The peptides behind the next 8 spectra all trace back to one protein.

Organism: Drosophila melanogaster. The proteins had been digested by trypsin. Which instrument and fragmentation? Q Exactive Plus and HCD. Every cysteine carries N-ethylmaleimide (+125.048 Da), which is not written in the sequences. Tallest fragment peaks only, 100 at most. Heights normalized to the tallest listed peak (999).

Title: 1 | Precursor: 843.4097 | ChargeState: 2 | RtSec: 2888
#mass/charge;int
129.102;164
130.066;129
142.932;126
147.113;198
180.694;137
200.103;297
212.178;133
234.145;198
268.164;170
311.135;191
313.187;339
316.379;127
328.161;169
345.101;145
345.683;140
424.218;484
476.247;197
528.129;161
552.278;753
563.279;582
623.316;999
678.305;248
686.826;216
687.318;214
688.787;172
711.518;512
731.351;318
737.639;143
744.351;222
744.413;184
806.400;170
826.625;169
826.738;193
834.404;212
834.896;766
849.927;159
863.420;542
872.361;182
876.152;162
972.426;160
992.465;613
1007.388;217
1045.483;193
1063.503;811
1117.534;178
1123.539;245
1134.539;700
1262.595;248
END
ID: (-17.03)-QLAQQAAEGKDSNQSK 99%
Peak assignments:
| m/z | ion |
|---|---|
| 129.10 | y1-H2O |
| 147.11 | y1 |
| 200.10 | int AQ |
| 234.15 | y2 |
| 268.16 | a3 |
| 313.19 | int LAQ |
| 328.16 | int AQQ |
| 424.22 | b4 |
| 476.25 | y4 |
| 552.28 | b5 |
| 563.28 | y5 |
| 623.32 | b6 |
| 678.31 | y6 |
| 686.83 | y13-H2O++ |
| 687.32 | y13-NH3++ |
| 731.35 | y14++ |
| 806.40 | y7 |
| 834.40 | parent-H2O++ |
| 834.90 | parent-NH3++ |
| 863.42 | y8 |
| 992.47 | y9 |
| 1045.48 | y10-H2O |
| 1063.50 | y10 |
| 1123.54 | b11 |
| 1134.54 | y11 |
| 1262.60 | y12 |

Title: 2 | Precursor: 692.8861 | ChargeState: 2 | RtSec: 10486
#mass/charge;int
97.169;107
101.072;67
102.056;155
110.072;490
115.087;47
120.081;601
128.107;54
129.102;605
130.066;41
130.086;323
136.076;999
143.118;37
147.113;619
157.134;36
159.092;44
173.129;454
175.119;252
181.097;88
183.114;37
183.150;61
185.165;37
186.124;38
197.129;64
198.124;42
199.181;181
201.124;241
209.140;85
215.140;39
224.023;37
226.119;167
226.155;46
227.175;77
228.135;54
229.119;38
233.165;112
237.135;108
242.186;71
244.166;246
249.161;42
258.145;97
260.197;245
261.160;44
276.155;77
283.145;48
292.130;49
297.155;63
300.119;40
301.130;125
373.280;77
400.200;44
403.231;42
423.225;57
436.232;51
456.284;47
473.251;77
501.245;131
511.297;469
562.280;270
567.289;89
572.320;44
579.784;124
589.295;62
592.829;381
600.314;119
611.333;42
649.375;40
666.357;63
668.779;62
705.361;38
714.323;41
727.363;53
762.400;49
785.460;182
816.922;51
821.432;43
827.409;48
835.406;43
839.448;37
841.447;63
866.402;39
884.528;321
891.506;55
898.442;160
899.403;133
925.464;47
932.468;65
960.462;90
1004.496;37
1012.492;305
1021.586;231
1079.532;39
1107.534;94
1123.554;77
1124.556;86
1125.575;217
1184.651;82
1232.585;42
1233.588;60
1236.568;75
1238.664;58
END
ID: SLYHVCALLLK 99%
Peak assignments:
| m/z | ion |
|---|---|
| 110.07 | H immonium |
| 129.10 | y1-H2O |
| 130.09 | y1-NH3 |
| 136.08 | Y immonium |
| 147.11 | y1 |
| 173.13 | a2 |
| 183.11 | b2-H2O |
| 199.18 | int LL-CO |
| 201.12 | b2 |
| 209.14 | int HV-CO |
| 227.18 | int LL |
| 237.14 | int HV |
| 242.19 | y2-H2O |
| 260.20 | y2 |
| 301.13 | int YH |
| 373.28 | y3 |
| 400.20 | int YHV |
| 473.25 | a4 |
| 501.25 | b4 |
| 511.30 | y8++ |
| 572.32 | a5 |
| 592.83 | y9++ |
| 600.31 | b5 |
| 649.38 | y10++ |
| 785.46 | y6 |
| 884.53 | y7 |
| 899.40 | b7 |
| 1012.49 | b8 |
| 1021.59 | y8 |
| 1125.58 | b9 |
| 1184.65 | y9 |
| 1238.66 | b10 |
Probably mixed in: FLPQALYDNFR, 2+, precursor 692.36. Ions: y1 175.12, b2 261.16, y3 436.23, y5 714.32, y6 827.41, y7 898.44, y9 1123.55

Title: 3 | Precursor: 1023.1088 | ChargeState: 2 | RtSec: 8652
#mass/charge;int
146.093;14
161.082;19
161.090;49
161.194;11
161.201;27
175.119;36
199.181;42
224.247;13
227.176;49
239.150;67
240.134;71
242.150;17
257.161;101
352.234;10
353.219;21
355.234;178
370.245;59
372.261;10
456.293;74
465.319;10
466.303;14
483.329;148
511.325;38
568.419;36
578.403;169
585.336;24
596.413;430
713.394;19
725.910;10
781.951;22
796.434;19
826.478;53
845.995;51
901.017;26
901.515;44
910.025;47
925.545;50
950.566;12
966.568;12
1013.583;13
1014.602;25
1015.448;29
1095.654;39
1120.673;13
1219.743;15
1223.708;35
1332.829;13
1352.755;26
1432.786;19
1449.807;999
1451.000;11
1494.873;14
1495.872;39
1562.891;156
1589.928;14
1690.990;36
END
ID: IIQKLPEQAVVLQEPIAR 99%
Peak assignments:
| m/z | ion |
|---|---|
| 175.12 | y1 |
| 199.18 | a2 |
| 227.18 | b2 |
| 242.15 | int IQ |
| 257.16 | int QK |
| 355.23 | b3 |
| 370.25 | int IQK |
| 456.29 | y4 |
| 465.32 | b4-H2O |
| 466.30 | b4-NH3 |
| 483.33 | b4 |
| 568.42 | a5 |
| 578.40 | b5-H2O |
| 585.34 | y5 |
| 596.41 | b5 |
| 713.39 | y6 |
| 781.95 | y14++ |
| 826.48 | y7 |
| 846.00 | y15++ |
| 901.02 | y16-H2O++ |
| 901.52 | y16-NH3++ |
| 910.03 | y16++ |
| 925.55 | y8 |
| 950.57 | b8 |
| 966.57 | y17++ |
| 1014.60 | parent-NH3++ |
| 1095.65 | y10 |
| 1120.67 | b10 |
| 1219.74 | b11 |
| 1223.71 | y11 |
| 1332.83 | b12 |
| 1352.76 | y12 |
| 1432.79 | y13-NH3 |
| 1449.81 | y13 |
| 1562.89 | y14 |
| 1589.93 | b14 |
| 1690.99 | y15 |

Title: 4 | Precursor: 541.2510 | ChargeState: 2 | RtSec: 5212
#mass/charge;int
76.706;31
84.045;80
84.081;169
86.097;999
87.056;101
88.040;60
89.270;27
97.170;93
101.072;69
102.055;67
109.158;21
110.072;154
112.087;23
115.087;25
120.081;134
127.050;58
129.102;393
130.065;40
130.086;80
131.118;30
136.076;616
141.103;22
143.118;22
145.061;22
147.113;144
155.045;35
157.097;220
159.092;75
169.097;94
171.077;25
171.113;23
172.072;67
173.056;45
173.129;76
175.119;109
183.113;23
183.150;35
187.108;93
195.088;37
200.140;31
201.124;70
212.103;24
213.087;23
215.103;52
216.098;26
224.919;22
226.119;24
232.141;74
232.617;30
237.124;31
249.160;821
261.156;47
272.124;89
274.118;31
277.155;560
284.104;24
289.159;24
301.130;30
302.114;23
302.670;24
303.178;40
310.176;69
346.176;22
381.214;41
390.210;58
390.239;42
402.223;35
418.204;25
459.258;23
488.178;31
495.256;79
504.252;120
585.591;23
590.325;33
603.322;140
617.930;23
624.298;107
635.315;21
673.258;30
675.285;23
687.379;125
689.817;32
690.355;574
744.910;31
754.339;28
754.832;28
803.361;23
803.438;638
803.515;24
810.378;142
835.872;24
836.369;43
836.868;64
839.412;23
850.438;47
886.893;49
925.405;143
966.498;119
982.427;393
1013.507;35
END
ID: VGDWENAYK 99%
Peak assignments:
| m/z | ion |
|---|---|
| 84.05 | E-H2O immonium |
| 84.08 | K-NH3 immonium |
| 87.06 | N immonium |
| 88.04 | D immonium |
| 102.06 | E immonium |
| 129.10 | a2 |
| 130.09 | y1-NH3 |
| 136.08 | Y immonium |
| 147.11 | y1 |
| 157.10 | b2 |
| 159.09 | W immonium |
| 272.12 | b3 |
| 310.18 | y2 |
| 381.21 | y3 |
| 488.18 | int GDWE |
| 495.26 | y4 |
| 624.30 | y5 |
| 810.38 | y6 |
| 925.41 | y7 |
| 982.43 | y8 |
Probably mixed in: IYISVNSGAR, 2+, precursor 540.30. Ions: y1 175.12, b2 277.16, y3 303.18, y4 390.21, b3 390.24, y5 504.25, y6 603.32, y7 690.36, y8 803.44, y9 966.50

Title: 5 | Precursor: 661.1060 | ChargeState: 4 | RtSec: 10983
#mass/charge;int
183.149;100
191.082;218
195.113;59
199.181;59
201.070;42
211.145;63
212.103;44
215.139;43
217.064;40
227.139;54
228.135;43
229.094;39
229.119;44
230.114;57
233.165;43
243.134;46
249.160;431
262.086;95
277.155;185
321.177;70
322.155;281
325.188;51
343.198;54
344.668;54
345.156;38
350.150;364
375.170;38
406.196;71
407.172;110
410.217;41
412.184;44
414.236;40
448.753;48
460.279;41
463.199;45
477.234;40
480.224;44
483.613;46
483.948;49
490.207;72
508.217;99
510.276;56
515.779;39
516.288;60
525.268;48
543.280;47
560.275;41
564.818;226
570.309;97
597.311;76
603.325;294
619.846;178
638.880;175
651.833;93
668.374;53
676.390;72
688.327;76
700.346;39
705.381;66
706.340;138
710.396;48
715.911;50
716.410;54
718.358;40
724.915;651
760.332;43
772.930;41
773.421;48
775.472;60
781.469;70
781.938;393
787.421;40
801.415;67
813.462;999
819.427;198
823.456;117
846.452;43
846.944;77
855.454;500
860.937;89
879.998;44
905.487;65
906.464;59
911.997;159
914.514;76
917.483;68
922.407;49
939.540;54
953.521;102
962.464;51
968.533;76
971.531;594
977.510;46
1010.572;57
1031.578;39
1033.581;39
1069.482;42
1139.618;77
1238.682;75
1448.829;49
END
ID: YLEATQLIM(+15.99)NPIVESVRPLHSSK 99%
Peak assignments:
| m/z | ion |
|---|---|
| 249.16 | a2 |
| 277.16 | b2 |
| 321.18 | y3 |
| 325.19 | int NPI |
| 343.20 | int TQL |
| 375.17 | int IM(+15.99)N |
| 406.20 | b3 |
| 414.24 | int ATQL |
| 477.23 | b4 |
| 483.61 | y13+++ |
| 483.95 | y13+++ isotope |
| 560.28 | b5-H2O |
| 570.31 | y10++ |
| 619.85 | y11++ |
| 668.37 | y6 |
| 676.39 | y12++ |
| 688.33 | b6-H2O |
| 706.34 | b6 |
| 715.91 | y13-H2O++ |
| 716.41 | y13-NH3++ |
| 724.92 | y13++ |
| 772.93 | y14-H2O++ |
| 773.42 | y14-NH3++ |
| 781.94 | y14++ |
| 801.42 | b7-H2O |
| 819.43 | b7 |
| 823.46 | y15-CH4SO++ |
| 846.45 | y15-H2O++ |
| 846.94 | y15-NH3++ |
| 855.45 | y15++ |
| 880.00 | y16-CH4SO++ |
| 912.00 | y16++ |
| 968.53 | y17++ |
| 1010.57 | y9 |
| 1139.62 | y10 |
| 1238.68 | y11 |
| 1448.83 | y13 |

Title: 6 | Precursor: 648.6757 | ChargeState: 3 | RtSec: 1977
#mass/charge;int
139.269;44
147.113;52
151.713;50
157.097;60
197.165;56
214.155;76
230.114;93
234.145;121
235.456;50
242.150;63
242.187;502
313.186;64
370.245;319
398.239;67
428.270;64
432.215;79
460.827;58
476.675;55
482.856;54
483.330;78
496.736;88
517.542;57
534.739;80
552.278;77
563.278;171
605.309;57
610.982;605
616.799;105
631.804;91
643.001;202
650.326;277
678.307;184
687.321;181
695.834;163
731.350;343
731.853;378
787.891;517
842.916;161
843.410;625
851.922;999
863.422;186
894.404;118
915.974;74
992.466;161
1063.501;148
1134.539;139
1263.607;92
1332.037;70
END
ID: LKQLAQQAAEGKDSNQSK 99%
Peak assignments:
| m/z | ion |
|---|---|
| 147.11 | y1 |
| 214.16 | int QL-CO |
| 230.11 | y4-NH3++ |
| 234.15 | y2 |
| 242.15 | int QL |
| 242.19 | b2 |
| 313.19 | int QLA |
| 370.25 | b3 |
| 432.22 | y8++ |
| 483.33 | b4 |
| 496.74 | y9++ |
| 563.28 | y5 |
| 610.98 | y17+++ |
| 631.80 | y12++ |
| 643.00 | parent-NH3+++ |
| 678.31 | y6 |
| 687.32 | y13-NH3++ |
| 695.83 | y13++ |
| 731.35 | y14++ |
| 731.85 | y14++ isotope |
| 787.89 | y15++ |
| 842.92 | y16-H2O++ |
| 843.41 | y16-NH3++ |
| 851.92 | y16++ |
| 863.42 | y8 |
| 915.97 | y17++ |
| 992.47 | y9 |
| 1063.50 | y10 |
| 1134.54 | y11 |

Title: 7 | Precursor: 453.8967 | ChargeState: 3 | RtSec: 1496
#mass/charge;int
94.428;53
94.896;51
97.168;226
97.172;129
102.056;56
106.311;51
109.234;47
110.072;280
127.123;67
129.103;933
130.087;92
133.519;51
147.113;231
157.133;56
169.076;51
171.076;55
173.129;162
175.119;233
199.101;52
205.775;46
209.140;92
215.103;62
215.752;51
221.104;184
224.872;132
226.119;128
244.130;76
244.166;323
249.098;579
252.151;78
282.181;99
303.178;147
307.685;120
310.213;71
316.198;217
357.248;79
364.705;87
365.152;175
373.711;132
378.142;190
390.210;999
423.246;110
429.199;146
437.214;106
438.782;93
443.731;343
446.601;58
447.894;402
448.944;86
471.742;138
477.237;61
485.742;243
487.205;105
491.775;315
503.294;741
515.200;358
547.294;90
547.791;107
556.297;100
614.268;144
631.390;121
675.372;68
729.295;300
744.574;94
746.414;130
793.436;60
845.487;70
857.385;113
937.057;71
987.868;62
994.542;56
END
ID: (-17.03)-QHEHVDKISQR 99%
Peak assignments:
| m/z | ion |
|---|---|
| 102.06 | E immonium |
| 110.07 | H immonium |
| 175.12 | y1 |
| 215.10 | int VD |
| 221.10 | a2 |
| 244.13 | int DK |
| 249.10 | b2 |
| 252.15 | y4++ |
| 303.18 | y2 |
| 307.69 | y5-NH3++ |
| 316.20 | y5++ |
| 364.71 | y6-H2O++ |
| 365.15 | b6++ |
| 373.71 | y6++ |
| 378.14 | b3 |
| 390.21 | y3 |
| 423.25 | y7++ |
| 429.20 | b7++ |
| 447.89 | parent-H2O+++ |
| 485.74 | b8++ |
| 487.21 | a4 |
| 491.78 | y8++ |
| 503.29 | y4 |
| 515.20 | b4 |
| 547.29 | y9-H2O++ |
| 547.79 | y9-H2O++ isotope |
| 556.30 | y9++ |
| 614.27 | b5 |
| 631.39 | y5 |
| 729.30 | b6 |
| 746.41 | y6 |
| 845.49 | y7 |
| 857.39 | b7 |

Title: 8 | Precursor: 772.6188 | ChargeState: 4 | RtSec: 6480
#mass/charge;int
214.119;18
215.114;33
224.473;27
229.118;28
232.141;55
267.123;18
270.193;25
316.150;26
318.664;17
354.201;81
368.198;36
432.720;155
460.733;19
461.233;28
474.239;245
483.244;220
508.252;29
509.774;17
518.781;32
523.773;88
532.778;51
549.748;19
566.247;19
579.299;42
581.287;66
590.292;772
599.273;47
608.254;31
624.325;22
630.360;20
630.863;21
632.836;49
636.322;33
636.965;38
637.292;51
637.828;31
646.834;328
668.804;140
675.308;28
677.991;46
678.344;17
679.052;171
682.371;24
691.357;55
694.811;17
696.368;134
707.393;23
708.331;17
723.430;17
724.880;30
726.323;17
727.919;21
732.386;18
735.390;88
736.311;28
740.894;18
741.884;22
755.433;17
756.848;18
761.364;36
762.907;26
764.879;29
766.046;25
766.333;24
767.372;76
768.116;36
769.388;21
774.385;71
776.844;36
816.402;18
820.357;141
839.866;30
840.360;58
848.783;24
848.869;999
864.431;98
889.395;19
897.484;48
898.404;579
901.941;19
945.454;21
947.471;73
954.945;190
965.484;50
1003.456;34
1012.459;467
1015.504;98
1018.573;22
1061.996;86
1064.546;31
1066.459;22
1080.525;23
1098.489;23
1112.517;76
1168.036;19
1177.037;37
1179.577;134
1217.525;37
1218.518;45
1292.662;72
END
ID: IRHGDGVETVDLVGSTDNRHYEEFEGR 99%
Peak assignments:
| m/z | ion |
|---|---|
| 215.11 | y2-NH3 |
| 229.12 | int VE |
| 232.14 | y2 |
| 270.19 | b2 |
| 316.15 | int TVD |
| 318.66 | b6++ |
| 368.20 | b7++ |
| 432.72 | b8++ |
| 474.24 | b9-H2O++ |
| 483.24 | b9++ |
| 508.25 | y4 |
| 523.77 | b10-H2O++ |
| 532.78 | b10++ |
| 566.25 | y14+++ |
| 579.30 | b5 |
| 581.29 | b11-H2O++ |
| 590.29 | b11++ |
| 599.27 | y15+++ |
| 636.32 | b6 |
| 636.97 | y16+++ |
| 637.29 | y5 |
| 637.83 | b12-H2O++ |
| 646.83 | b12++ |
| 668.80 | y10++ |
| 675.31 | y17+++ |
| 696.37 | b13++ |
| 707.39 | a7 |
| 708.33 | y18+++ |
| 724.88 | b14++ |
| 726.32 | y11++ |
| 735.39 | b7 |
| 766.33 | y6 |
| 768.12 | parent-H2O++++ |
| 776.84 | y12++ |
| 820.36 | y13++ |
| 839.87 | y14-H2O++ |
| 840.36 | y14-NH3++ |
| 848.87 | y14++ |
| 864.43 | b8 |
| 889.40 | y15-H2O++ |
| 898.40 | y15++ |
| 947.47 | b9-H2O |
| 954.95 | y16++ |
| 965.48 | b9 |
| 1003.46 | y17-H2O++ |
| 1012.46 | y17++ |
| 1062.00 | y18++ |
| 1064.55 | b10 |
| 1066.46 | y8 |
| 1112.52 | y19++ |
| 1168.04 | y20-H2O++ |
| 1177.04 | y20++ |
| 1179.58 | b11 |
| 1292.66 | b12 |

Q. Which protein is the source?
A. THO complex subunit 2 (tho2, E2QCS8).